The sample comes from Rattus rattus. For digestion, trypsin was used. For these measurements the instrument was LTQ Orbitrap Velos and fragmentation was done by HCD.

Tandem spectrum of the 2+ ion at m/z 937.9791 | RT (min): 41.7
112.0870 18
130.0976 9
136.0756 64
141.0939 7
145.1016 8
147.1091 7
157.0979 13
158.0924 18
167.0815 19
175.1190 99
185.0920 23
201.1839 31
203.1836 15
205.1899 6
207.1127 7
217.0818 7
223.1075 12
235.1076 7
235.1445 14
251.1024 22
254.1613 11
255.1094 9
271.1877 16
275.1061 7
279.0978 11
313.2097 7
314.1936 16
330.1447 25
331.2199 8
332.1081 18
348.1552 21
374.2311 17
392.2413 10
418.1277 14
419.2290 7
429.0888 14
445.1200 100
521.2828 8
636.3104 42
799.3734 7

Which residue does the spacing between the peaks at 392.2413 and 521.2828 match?
The two peaks differ by 129.0415; this matches glutamate (E), residue mass 129.0426.

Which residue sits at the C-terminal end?
R (arginine).

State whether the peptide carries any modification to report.
Yes, the following: an iTRAQ 8-plex tag on the N-terminus.

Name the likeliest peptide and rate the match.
{"[+304.2054]-SEDYALPSYVDRR": "very high"}

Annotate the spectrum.
112.0870 imm(R-17), 136.0756 imm(Y), 158.0924 y1-17, 175.1190 y1, 313.2097 y2-18, 314.1936 y2-17, 330.1447 internal PSY-18, 331.2199 y2, 348.1552 internal PSY, 392.2413 b1, 521.2828 b2, 636.3104 b3, 799.3734 b4

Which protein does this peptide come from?
Cytochrome c oxidase subunit 4 isoform 1, mitochondrial (Cox4i1, P10888, Rattus norvegicus), residues 30 to 42.

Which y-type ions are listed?
y1 and y2.

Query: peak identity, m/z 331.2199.
The identity of the m/z 331.2199 peak is y2: the last 2 residues (RR), charge 1+.

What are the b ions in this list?
b1, b2, b3 and b4.